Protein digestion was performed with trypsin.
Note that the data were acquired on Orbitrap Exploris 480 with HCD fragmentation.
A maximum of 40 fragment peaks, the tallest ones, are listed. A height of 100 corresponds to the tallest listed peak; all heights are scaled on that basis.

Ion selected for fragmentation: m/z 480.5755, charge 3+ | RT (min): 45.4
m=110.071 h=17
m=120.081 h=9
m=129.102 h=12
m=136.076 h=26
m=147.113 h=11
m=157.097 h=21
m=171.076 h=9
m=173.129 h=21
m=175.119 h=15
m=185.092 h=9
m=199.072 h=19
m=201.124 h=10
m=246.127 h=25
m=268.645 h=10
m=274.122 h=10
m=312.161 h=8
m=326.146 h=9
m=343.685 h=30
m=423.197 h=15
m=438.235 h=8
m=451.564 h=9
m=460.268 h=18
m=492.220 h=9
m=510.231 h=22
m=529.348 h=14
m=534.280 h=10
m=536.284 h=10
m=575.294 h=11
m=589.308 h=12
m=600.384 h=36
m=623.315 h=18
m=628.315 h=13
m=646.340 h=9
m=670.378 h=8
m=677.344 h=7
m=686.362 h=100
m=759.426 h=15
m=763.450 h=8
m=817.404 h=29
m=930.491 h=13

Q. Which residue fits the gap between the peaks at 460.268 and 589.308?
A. The peaks are 129.040 apart, matching glutamate (E) with residue mass 129.043.

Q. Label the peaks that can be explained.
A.
* 175.119 = y_1 +R
* 460.268 = y_3 +WV
* 589.308 = y_4 +E
* 686.362 = y_5 +P
* 343.685 = y_5^2
* 817.404 = y_6 +M
* 930.491 = y_7 +I
* 534.280 = y_8^2 +H
* 628.315 = y_10^2 +ST
* 451.564 = y_11^3 +P
* 185.092 = b_2 +SP
* 510.231 = b_5 +STH
* 623.315 = b_6 +I
* 312.161 = b_6^2
* 492.220 = b_5-H2O
* 157.097 = a_2
* 326.146 = internal STH
* 423.197 = internal PSTH
* 536.284 = internal PSTHI
* 110.071 = immonium H

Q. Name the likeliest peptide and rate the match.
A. SPSTHIMPEWVR (confidence 99%)